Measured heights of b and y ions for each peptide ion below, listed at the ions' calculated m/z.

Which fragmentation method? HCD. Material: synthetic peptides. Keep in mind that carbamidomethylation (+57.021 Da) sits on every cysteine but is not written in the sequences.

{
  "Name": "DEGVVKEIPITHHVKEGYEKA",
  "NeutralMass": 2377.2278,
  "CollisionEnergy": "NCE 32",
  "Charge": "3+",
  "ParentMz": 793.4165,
  "ms2": [[218.150, 440, "y2"], [245.077, 300, "b2"], [302.098, 999, "b3"], [347.193, 80, "y3"], [401.167, 500, "b4"], [500.235, 90, "b5"], [530.775, 130, "y9^2"], [540.800, 40, "b10^2"], [567.277, 110, "y5"], [599.304, 100, "y10^2"], [628.330, 30, "b6"], [649.828, 80, "y11^2"], [659.854, 60, "b12^2"], [696.320, 50, "y6"], [728.383, 150, "b13^2"], [754.896, 410, "y13^2"], [757.373, 220, "b7"], [777.917, 90, "b14^2"], [811.438, 140, "y14^2"], [824.415, 190, "y7"], [870.457, 270, "b8"], [875.960, 110, "y15^2"], [923.483, 190, "y8"], [940.007, 250, "y16^2"], [989.541, 190, "y17^2"], [1016.529, 50, "b18^2"], [1060.542, 200, "y9"], [1067.586, 70, "y19^2"], [1080.594, 50, "b10"], [1081.050, 80, "b19^2"], [1181.641, 70, "b11"], [1197.601, 40, "y10"], [1298.649, 60, "y11"], [1318.700, 60, "b12"], [1508.786, 40, "y13"]]
}

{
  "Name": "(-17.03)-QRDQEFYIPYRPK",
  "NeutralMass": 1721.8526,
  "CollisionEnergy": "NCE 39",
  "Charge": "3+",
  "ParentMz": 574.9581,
  "ms2": [[147.113, 10, "y1"], [244.166, 50, "y2"], [268.140, 20, "b2"], [320.638, 40, "b5^2"], [330.695, 170, "y5^2"], [383.167, 80, "b3"], [400.267, 50, "y3"], [511.226, 90, "b4"], [563.330, 150, "y4"], [640.269, 559, "b5"], [660.383, 999, "y5"], [773.467, 70, "y6"], [787.337, 400, "b6"], [936.530, 30, "y7"], [950.400, 240, "b7"], [1063.484, 10, "b8"]]
}

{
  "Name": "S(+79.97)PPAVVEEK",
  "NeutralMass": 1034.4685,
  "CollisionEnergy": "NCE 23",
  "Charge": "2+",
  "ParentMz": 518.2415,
  "ms2": [[147.113, 30, "y1"], [265.058, 50, "b2"], [276.155, 230, "y2"], [362.111, 30, "b3"], [386.216, 340, "y7^2"], [405.198, 70, "y3"], [433.148, 30, "b4"], [434.742, 180, "y8^2"], [504.266, 160, "y4"], [532.217, 30, "b5"], [603.335, 130, "y5"], [674.372, 390, "y6"], [771.425, 999, "y7"]]
}

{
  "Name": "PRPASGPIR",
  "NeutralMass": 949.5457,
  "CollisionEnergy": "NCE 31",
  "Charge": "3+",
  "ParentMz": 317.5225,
  "ms2": [[175.119, 999, "y1"], [193.132, 500, "y3^2"], [211.629, 150, "b4^2"], [221.642, 60, "y4^2"], [254.161, 779, "b2"], [255.145, 60, "b5^2"], [283.656, 30, "b6^2"], [288.203, 609, "y2"], [351.214, 50, "b3"], [385.256, 589, "y3"], [422.251, 330, "b4"], [427.254, 190, "y8^2"], [442.277, 500, "y4"], [509.283, 80, "b5"], [529.309, 370, "y5"], [566.305, 180, "b6"], [600.346, 160, "y6"]]
}

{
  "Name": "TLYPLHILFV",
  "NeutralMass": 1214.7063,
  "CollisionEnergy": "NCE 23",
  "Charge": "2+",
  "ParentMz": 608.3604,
  "ms2": [[118.086, 70, "y1"], [215.139, 789, "b2"], [265.155, 350, "y2"], [378.202, 210, "b3"], [419.763, 50, "y7^2"], [476.287, 70, "b8^2"], [501.295, 350, "y8^2"], [549.821, 70, "b9^2"], [628.382, 50, "y5"], [725.398, 30, "b6"], [741.466, 20, "y6"], [838.519, 849, "y7"], [951.566, 350, "b8"], [1001.582, 999, "y8"], [1098.635, 140, "b9"], [1114.666, 10, "y9"]]
}

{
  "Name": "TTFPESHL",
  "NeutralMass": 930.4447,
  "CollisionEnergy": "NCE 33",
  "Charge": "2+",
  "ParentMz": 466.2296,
  "ms2": [[132.102, 30, "y1"], [203.103, 320, "b2"], [269.161, 350, "y2"], [291.648, 270, "y5^2"], [356.193, 360, "y3"], [365.182, 120, "y6^2"], [485.235, 140, "y4"], [582.288, 999, "y5"], [729.357, 400, "y6"]]
}